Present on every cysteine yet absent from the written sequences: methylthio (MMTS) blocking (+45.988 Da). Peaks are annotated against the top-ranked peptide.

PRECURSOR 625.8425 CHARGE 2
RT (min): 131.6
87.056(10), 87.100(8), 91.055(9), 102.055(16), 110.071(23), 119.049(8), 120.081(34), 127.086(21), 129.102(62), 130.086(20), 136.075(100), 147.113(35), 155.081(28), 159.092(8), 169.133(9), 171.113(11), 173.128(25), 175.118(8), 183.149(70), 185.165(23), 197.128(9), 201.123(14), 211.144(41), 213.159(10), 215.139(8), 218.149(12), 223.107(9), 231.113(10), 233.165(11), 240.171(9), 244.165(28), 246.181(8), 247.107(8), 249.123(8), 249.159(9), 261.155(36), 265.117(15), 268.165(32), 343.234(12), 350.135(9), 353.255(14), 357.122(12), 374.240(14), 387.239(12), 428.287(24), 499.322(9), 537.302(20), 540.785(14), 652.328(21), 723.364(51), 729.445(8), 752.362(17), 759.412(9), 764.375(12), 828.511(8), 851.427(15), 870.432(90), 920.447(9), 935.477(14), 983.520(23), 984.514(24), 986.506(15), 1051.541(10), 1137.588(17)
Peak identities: 147.113 -> y1+, 261.155 -> y2+, 374.240 -> y3+, 537.302 -> y4+, 652.328 -> y5+, 723.364 -> y6+, 870.432 -> y7+, 983.520 -> y8+, 540.785 -> y9++, 1137.588 -> y10+, 171.113 -> b2+, 268.165 -> b3+, 129.102 -> y1-H2O+, 130.086 -> y1-NH3+, 240.171 -> a3+, 127.086 -> int(GP-CO), 155.081 -> int(GP), 183.149 -> int(PL-CO), 211.144 -> int(PL), 350.135 -> int(ADY), 87.056 -> imm N, 120.081 -> imm F, 136.075 -> imm Y
Putative peptide: IGPLFADYLNK [99%]
Mods: none | Chemical formula: C60H91N13O16 | Precursor error: -0.2 ppm | Share of listed intensity explained: 60% | Bonds covered: 10 of 10 | Taxon: Saccharomyces cerevisiae | Precursor neutral mass: 1249.670 Da | Order not fixed by the main ion series: none

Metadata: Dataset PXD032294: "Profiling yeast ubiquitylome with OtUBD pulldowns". The sample comes from Saccharomyces cerevisiae. Recorded for this sample: material: whole cell lysate, affinity pulldown eluate; medium: YPD; time: mid-exponential phase. The proteins underwent trypsin digestion. Data were collected on Q Exactive.